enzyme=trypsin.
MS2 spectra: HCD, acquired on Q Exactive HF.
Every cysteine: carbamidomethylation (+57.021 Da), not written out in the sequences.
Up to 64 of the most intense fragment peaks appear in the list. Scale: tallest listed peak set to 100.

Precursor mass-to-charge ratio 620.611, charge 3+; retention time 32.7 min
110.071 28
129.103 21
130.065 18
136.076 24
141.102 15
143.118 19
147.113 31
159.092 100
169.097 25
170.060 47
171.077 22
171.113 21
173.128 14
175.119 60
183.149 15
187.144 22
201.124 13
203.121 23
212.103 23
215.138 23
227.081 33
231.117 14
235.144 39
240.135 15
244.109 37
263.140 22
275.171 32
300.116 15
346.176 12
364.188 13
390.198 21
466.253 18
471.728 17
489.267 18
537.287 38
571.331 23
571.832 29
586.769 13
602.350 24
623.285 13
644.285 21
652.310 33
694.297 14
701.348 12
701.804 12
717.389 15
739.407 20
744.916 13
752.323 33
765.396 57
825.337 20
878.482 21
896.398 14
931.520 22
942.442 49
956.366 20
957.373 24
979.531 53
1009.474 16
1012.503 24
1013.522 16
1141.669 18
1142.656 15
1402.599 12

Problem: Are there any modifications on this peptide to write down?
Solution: No reportable modification.

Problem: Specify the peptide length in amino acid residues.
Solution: The peptide has 17 residues.

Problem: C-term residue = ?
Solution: The residue is lysine (K).

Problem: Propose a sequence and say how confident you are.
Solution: WGITDDCGSEHLVDGAK
Probability correct: 0.99
Close rivals: none

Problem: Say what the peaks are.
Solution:
ion	m/z
y1+	147.113
y3+	275.171
y4+	390.198
y5+	489.267
y6+	602.350
y7+	739.407
y10+	1012.503
y11++	586.769
y12++	644.285
y13+	1402.599
y13++	701.804
y14++	752.323
b2+	244.109
y1-H2O+	129.103
y2-NH3+	201.124
immonium H	110.071
immonium W	159.092

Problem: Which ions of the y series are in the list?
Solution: y1, y3, y4, y5, y6, y7, y10, y11, y12, y13 and y14.

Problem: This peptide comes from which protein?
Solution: Carbonic anhydrase 1 (CA1, Q1LZA1), residues 98 to 114; the same sequence is also encoded elsewhere (other genes: 2).

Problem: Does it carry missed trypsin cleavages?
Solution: No, none.

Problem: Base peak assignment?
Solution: It is immonium W at m/z 159.092: the immonium ion of tryptophan.